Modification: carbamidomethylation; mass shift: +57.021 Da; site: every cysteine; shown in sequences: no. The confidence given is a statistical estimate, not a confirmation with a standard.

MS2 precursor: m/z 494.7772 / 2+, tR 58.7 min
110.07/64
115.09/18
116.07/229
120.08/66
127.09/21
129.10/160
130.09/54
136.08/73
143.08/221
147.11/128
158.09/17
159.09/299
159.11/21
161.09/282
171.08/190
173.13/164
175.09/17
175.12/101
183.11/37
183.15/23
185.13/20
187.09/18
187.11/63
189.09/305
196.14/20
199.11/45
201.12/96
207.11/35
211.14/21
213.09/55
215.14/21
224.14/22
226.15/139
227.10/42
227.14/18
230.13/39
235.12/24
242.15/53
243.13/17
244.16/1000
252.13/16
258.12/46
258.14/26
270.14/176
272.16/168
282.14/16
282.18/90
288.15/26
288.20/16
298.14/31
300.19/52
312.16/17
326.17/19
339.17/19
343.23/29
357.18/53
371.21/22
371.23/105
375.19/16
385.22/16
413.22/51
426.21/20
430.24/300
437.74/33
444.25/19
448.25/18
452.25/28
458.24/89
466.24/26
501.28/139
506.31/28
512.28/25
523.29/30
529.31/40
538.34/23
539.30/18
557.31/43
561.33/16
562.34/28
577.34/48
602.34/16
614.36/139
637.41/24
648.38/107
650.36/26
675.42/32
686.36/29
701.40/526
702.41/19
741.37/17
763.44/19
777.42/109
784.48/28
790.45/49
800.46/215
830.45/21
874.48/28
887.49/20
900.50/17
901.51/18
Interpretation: STVSLAWPK (confidence 0.99)
Elemental formula: C46H73N11O13
Calculated mass: 987.5389 Da
Mass error: +0.9 ppm
Intensity explained: 68%
Cleavages seen: 8 of 8
Organism: Homo sapiens
Precursor neutral mass: 987.540 Da
Ions assigned: 129.10: y(1)-H2O | 130.09: y(1)-NH3 | 147.11: y(1) | 159.09: imm. W | 159.11: int(VS-CO) | 161.09: a(2) | 171.08: b(2)-H2O | 173.13: int(TV-CO) | 183.11: int(TV-H2O) | 185.13: int(LA) | 187.11: int(VS) | 189.09: b(2) | 201.12: int(TV) | 226.15: y(2)-H2O | 227.14: y(2)-NH3 | 230.13: int(AW-CO) | 244.16: y(2) | 258.12: int(AW) | 270.14: b(3)-H2O | 272.16: int(SLA) | 282.18: int(VSL-H2O) | 288.15: b(3) | 300.19: int(VSL) | 357.18: b(4)-H2O | 371.21: int(LAW) | 371.23: int(VSLA) | 375.19: b(4) | 413.22: y(3)-NH3 | 430.24: y(3) | 458.24: int(SLAW) | 501.28: y(4) | 614.36: y(5) | 701.40: y(6) | 800.46: y(7) | 901.51: y(8)

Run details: Sample species: Homo sapiens. The sample: clinical group: histologically normal; time: adult; material: heart; extract: SDS-PAGE gel protein fractionation; method: gel fractionation, LTQ Orbitrap Elite; fraction: 03. Digested with trypsin. Frag. method: HCD.